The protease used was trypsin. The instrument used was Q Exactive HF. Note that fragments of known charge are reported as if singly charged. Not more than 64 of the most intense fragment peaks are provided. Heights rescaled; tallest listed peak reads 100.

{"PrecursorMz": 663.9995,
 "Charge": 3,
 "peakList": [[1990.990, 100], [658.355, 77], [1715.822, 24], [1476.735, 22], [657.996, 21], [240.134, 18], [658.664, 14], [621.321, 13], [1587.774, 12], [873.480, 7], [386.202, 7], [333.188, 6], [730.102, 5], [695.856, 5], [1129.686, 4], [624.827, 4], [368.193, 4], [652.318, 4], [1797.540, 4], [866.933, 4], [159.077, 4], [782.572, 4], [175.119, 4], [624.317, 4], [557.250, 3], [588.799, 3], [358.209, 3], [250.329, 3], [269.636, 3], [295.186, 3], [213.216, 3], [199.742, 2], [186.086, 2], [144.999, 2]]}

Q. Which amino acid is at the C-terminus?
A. That is arginine (R).

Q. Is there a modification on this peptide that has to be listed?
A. No.

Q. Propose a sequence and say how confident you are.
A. EKQQSAAASTDSKPIDASR (99%)

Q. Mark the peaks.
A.
658.355 y6
1715.822 y17-NH3
1476.735 y15
657.996 p-H2O³⁺
240.134 b2-H2O
1587.774 y16-NH3
873.480 y8
386.202 b3
333.188 y3
368.193 b3-H2O
866.933 y17²⁺
159.077 int SA
175.119 y1
624.317 y12²⁺
588.799 y11²⁺
358.209 a3